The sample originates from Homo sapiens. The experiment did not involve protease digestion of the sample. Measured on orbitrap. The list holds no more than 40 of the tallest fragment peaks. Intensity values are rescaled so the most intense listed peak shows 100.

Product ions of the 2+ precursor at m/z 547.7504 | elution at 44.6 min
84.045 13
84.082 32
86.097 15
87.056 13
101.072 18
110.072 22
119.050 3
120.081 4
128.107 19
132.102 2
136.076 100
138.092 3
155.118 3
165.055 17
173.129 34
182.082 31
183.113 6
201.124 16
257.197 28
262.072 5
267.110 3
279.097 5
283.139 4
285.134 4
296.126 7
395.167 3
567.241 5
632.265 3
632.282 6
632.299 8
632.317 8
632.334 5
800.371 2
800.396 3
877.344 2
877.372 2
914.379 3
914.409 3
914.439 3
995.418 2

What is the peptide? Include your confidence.
VTQEHFGNY (98%)

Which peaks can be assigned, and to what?
182.08	y(1)
296.13	y(2)
995.42	y(8)
201.12	b(2)
279.10	y(2)-NH3
877.34	y(7)-NH3
183.11	b(2)-H2O
173.13	a(2)
267.11	internal-EH
285.13	internal-HF
395.17	internal-QEH
84.05	immonium E-H2O
87.06	immonium N
101.07	immonium Q
110.07	immonium H
120.08	immonium F
136.08	immonium Y

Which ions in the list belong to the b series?
b2.